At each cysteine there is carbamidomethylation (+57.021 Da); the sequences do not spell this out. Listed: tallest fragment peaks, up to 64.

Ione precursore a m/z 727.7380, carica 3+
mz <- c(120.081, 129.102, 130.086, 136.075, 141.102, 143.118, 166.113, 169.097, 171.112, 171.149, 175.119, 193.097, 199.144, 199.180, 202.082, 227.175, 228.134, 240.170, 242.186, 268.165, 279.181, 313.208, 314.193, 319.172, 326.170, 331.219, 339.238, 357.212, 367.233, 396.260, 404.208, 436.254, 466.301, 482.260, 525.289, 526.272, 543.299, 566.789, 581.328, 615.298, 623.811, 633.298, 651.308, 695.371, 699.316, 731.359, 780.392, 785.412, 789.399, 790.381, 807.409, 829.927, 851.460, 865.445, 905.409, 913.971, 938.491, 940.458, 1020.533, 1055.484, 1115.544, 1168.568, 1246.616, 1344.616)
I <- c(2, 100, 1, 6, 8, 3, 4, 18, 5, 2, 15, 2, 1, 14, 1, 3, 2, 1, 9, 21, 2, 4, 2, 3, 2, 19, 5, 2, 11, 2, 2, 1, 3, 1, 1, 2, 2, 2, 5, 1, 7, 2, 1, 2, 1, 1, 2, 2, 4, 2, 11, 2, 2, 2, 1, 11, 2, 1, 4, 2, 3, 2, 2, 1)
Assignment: LLKPAVVVDNPLDTYPDRR - 0.99
Chemical formula: C98H161N27O29 | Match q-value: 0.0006 | Taxon: Kuenenia stuttgartiensis
Assigned peaks:
136.075,Imm-Y
166.113,y2²⁺
175.119,y1
199.180,a2
227.175,b2
268.165,int(PAV)
313.208,y2-H2O
314.193,y2-NH3
326.170,int(PLD)
331.219,y2
339.238,int(LKP)
367.233,int(PAVV)
396.260,int(KPAV)
404.208,y6²⁺
466.301,int(PAVVV)
525.289,y4-H2O
526.272,y4-NH3
543.299,y4
566.789,y9²⁺
581.328,int(PAVVVD)
615.298,y10-NH3²⁺
623.811,y10²⁺
780.392,y13²⁺
789.399,y6-H2O
790.381,y6-NH3
807.409,y6
829.927,y14²⁺
865.445,y15²⁺
905.409,y7-NH3
913.971,y16²⁺
1115.544,y9-NH3
1246.616,y10
1344.616,y11-NH3
Another precursor seems to contribute: VAGYSNSSFVIDLQHQDGSR (3+, m/z 727.35): b2 171.112, b3 228.134, y3 319.172, y6 699.316, y8 940.458, y9 1055.484, y10 1168.568

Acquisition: Species listed for the study: Candidatus Kuenenia stuttgartensis and Candidatus Brocadia sapporoensis. Experimental condition: material: enrichment culture biomass. Digestion: trypsin. For these measurements the instrument was Q Exactive and fragmentation was done by HCD.